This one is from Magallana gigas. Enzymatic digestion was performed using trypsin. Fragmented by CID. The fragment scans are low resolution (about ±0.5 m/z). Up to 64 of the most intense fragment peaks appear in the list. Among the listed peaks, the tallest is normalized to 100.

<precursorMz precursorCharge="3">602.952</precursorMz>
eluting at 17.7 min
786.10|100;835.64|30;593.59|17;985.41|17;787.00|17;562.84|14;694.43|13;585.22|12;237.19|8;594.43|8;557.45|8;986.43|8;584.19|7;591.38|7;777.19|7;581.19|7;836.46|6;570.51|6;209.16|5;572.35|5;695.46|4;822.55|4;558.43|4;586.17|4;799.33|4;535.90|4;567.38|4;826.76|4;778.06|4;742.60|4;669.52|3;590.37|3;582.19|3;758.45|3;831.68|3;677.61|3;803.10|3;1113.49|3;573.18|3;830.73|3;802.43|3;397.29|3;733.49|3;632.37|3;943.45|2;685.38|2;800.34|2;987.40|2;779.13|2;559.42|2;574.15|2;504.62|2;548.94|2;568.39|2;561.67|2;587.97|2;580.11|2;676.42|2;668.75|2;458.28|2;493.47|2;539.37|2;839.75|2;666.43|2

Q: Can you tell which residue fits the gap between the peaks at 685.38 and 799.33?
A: For a gap of 113.95, the match is asparagine (N), with residue mass 114.04.

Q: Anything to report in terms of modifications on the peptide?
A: Yes. Mods: carbamidomethylation on C11.

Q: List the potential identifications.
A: HVSEQLKGENC[Carbamidomethyl]QYSK (confidence 0.99)

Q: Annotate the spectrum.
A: {"a2": 209.16, "b2": 237.19, "y3": 397.29, "b6-H2O": 676.42, "y5": 685.38, "b6": 694.43, "b6 isotope": 695.46, "y13++": 786.10, "y6": 799.33, "y6 isotope": 800.34, "b7": 822.55, "y14++": 835.64, "y8": 985.41, "y8 isotope": 986.43, "y9": 1113.49}